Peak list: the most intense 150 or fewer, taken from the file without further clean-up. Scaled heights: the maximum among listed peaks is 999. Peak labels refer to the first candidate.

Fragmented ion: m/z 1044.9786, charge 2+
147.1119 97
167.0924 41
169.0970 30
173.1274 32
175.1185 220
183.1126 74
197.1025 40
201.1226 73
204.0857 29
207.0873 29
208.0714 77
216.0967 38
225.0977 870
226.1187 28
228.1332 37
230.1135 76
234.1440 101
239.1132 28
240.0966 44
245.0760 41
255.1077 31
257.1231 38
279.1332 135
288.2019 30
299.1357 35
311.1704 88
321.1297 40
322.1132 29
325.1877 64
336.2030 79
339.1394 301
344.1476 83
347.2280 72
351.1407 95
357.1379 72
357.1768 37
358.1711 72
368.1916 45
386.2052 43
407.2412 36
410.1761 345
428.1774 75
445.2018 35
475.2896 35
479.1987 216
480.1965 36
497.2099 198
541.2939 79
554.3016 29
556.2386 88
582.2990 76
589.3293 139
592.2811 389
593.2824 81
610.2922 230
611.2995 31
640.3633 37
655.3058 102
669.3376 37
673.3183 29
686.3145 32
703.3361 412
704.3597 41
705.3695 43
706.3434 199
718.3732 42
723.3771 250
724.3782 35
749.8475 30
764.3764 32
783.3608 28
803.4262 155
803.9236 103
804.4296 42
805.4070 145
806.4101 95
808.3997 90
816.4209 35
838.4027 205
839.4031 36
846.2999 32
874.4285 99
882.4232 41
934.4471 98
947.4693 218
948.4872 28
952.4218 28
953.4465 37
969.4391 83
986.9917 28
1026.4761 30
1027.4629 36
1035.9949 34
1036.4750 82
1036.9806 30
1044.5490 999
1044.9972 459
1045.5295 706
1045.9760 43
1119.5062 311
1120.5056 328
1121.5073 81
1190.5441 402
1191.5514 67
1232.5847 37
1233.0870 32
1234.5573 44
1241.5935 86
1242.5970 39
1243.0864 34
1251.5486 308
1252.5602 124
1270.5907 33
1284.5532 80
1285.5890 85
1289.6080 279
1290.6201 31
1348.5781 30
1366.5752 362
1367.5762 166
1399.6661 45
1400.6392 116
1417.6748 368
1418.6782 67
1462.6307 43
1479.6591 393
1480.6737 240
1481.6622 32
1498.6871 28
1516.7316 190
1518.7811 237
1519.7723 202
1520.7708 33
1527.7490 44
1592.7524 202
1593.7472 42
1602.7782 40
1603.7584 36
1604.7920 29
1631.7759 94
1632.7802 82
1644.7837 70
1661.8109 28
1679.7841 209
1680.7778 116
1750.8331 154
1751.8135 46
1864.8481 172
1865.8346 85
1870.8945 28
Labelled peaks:
  147.11 y1
  173.13 SI-CO internal
  183.11 SI-H2O internal
  197.10 a2
  201.12 SI internal
  207.09 b2-H2O
  225.10 b2
  234.14 y2
  321.13 b3-H2O
  322.11 b3-NH3
  339.14 b3
  347.23 y3
  386.21 NASI internal
  410.18 b4
  475.29 y4
  479.20 b5-H2O
  497.21 b5
  582.30 a6
  589.33 y5
  592.28 b6-H2O
  593.28 b6-H2O M+1
  610.29 b6
  611.30 b6 M+1
  705.37 b7-H2O
  706.34 b7-NH3
  718.37 y6
  723.38 b7
  724.38 b7 M+1
  805.41 y7
  806.41 y7 M+1
  838.40 b8
  839.40 b8 M+1
  934.45 y8
  952.42 b9-NH3
  969.44 b9
  1026.48 b10
  1036.48 precursor-NH3++
  1036.98 precursor-NH3++ M+1
  1120.51 y10
  1121.51 y10 M+1
  1251.55 y11
  1252.56 y11 M+1
  1284.55 b12
  1348.58 y12-H2O
  1366.58 y12
  1367.58 y12 M+1
  1462.63 y13-NH3
  1479.66 y13
  1480.67 y13 M+1
  1592.75 y14
  1593.75 y14 M+1
  1679.78 y15
  1680.78 y15 M+1
  1750.83 y16
  1864.85 y17
Assignment: SHNASIIDMGEESENQLSK
Confidence: very strong
Elemental formula: C84H137N25O35S
Share of listed intensity explained: 46%
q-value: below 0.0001
Protein match: Calcium-dependent secretion activator 1 (Cadps, Q80TJ1)
Position in protein: 371-389
Species: Mus musculus
Order not fixed by the main ion series: S1-H2

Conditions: This sample is of Mus musculus origin. Recorded for this sample: genotype: wild type. The proteins were cleaved with trypsin. Acquired on Q Exactive Plus with HCD.